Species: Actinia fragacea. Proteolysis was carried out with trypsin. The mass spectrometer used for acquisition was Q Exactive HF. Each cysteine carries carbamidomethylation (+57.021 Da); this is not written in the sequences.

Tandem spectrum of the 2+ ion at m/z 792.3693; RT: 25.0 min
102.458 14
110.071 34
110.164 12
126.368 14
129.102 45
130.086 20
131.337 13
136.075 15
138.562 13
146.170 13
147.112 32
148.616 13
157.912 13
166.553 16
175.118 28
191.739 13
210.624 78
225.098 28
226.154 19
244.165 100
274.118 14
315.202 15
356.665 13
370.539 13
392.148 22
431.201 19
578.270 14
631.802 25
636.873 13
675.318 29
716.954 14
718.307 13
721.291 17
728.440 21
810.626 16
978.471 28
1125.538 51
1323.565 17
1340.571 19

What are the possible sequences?
YASHFDVTSSSSAPK
Estimated confidence: secure

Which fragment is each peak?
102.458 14 n/a
110.071 34 imm H
110.164 12 n/a
126.368 14 n/a
129.102 45 y1-18
130.086 20 y1-17
131.337 13 n/a
136.075 15 imm Y
138.562 13 n/a
146.170 13 n/a
147.112 32 y1
148.616 13 n/a
157.912 13 n/a
166.553 16 n/a
175.118 28 n/a
191.739 13 n/a
210.624 78 n/a
225.098 28 int. SH
226.154 19 y2-18
244.165 100 y2
274.118 14 n/a
315.202 15 y3
356.665 13 n/a
370.539 13 n/a
392.148 22 n/a
431.201 19 n/a
578.270 14 n/a
631.802 25 y12(2+)
636.873 13 n/a
675.318 29 y13(2+)
716.954 14 n/a
718.307 13 n/a
721.291 17 b6
728.440 21 n/a
810.626 16 n/a
978.471 28 y10
1125.538 51 y11
1323.565 17 n/a
1340.571 19 b13

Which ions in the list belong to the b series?
b6 and b13.

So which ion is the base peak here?
The ion at m/z 244.165 is y2, corresponding to the last 2 residues (PK), charge 1+.

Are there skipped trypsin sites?
None were missed.